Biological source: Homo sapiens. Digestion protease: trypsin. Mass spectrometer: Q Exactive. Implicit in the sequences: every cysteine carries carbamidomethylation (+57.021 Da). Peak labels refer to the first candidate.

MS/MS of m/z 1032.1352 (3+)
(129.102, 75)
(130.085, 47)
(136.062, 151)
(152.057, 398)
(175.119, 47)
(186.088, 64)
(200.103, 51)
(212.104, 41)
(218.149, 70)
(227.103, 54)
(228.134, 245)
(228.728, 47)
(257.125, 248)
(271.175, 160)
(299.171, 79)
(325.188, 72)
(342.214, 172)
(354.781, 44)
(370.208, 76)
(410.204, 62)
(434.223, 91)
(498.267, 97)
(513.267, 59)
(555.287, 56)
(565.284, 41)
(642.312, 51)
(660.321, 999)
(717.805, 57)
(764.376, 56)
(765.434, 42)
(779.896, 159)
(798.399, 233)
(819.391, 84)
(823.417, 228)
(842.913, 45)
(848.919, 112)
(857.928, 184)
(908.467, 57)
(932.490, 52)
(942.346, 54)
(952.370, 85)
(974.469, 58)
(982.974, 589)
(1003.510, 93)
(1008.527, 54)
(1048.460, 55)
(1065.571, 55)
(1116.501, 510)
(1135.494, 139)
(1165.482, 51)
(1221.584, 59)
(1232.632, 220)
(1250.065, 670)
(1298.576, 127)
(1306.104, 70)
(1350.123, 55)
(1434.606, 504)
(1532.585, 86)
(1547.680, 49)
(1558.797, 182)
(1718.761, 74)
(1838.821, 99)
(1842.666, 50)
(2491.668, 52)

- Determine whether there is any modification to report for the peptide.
  Yes, the peptide is modified: phosphorylation on S24.

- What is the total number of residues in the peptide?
  It contains 31 residues.

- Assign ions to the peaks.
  [(218.149, "y2 +AK"), (434.223, "y4 +SE"), (660.321, "y6 +PE"), (942.346, "y8 +S[+79.9663]D"), (1532.585, "y14"), (1165.482, "y22^2+"), (228.134, "b3 +LGG"), (299.171, "b4 +A"), (370.208, "b5 +A"), (498.267, "b6 +Q"), (555.287, "b7 +G"), (765.434, "b9 +PL"), (1003.510, "b22^2+"), (129.102, "y1-H2O"), (130.085, "y1-NH3"), (642.312, "y6-H2O"), (1048.460, "y10-H3PO4"), (1135.494, "y11-H3PO4"), (1434.606, "y14-H3PO4"), (717.805, "y14-H3PO4^2+"), (1547.680, "y15-H3PO4"), (1116.501, "y22-H3PO4^2+"), (1221.584, "y24-H3PO4^2+"), (1250.065, "y25-H3PO4^2+"), (271.175, "a4"), (342.214, "a5"), (186.088, "internal QG"), (200.103, "internal AQ"), (227.103, "internal PE"), (257.125, "internal AQG"), (513.267, "internal PEASK")]

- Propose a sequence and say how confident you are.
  {"LGGAAQGPLPEASKGDLPSDSGFS[+79.9663]DPESEAK": "98%"}

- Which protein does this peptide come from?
  Histone-lysine N-methyltransferase, H3 lysine-79 specific (DOT1L, Q8TEK3), residues 1012 to 1042.

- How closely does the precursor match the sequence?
  m/z (calc) = 1032.1345; error = +0.7 ppm.